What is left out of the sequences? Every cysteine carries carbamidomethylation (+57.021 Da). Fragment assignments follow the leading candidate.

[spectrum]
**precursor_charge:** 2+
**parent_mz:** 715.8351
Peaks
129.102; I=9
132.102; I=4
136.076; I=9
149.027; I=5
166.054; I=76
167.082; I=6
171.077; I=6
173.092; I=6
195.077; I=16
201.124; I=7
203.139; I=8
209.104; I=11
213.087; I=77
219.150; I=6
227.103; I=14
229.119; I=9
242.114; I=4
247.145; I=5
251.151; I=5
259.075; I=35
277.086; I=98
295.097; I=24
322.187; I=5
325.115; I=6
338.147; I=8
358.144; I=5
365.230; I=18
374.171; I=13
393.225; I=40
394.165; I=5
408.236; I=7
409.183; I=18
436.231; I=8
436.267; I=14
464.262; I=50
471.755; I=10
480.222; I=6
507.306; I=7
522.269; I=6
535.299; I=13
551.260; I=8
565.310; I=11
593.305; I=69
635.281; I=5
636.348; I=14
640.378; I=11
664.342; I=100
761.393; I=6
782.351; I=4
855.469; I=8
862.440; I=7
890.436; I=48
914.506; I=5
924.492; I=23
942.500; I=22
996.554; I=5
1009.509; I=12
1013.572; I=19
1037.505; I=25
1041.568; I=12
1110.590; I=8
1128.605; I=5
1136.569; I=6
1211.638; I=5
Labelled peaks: y1 (166.054), y2 (295.097), y3 (394.165), b4 (393.225), b5 (464.262), b6 (593.305), b7 (664.342), b8 (761.393), b9 (890.436), b10 (1037.505), b11 (1136.569), y2-H2O (277.086), a4 (365.230), a5 (436.267), a6 (565.310), a7 (636.348), a9 (862.440), a10 (1009.509), int. VE-CO (201.124), int. HA (209.104), int. FV-CO (219.150), int. PE (227.103), int. VE (229.119), int. FV (247.145), int. IH (251.151), int. AIH (322.187), int. HAE (338.147), int. PEF (374.171), int. HAEA (409.183)
Best match: AAIHAEAPEFVEM[+15.9949] (confidence 99%)
Precursor error: +0.6 ppm | Bond coverage: 9 of 12 | From protein: ATP synthase subunit beta, mitochondrial (atp-2, P46561) | Order taken from the database: A1-H4

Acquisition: Sample from Caenorhabditis elegans. The sample: strain: syp-4::ha(ie29); gfp::cosa-1(meIs8); genotype: HA-tagged SYP-4, GFP-tagged COSA-1; material: meiotic nuclei from germline; time: young adult (48 hours after L1); medium: peptone-enriched nematode growth medium with E. coli OP50; treatment: bait: anti-HA antibody (SYP-4::HA); extract: anti-HA immunoprecipitation, in-gel digestion. enzyme=chymotrypsin.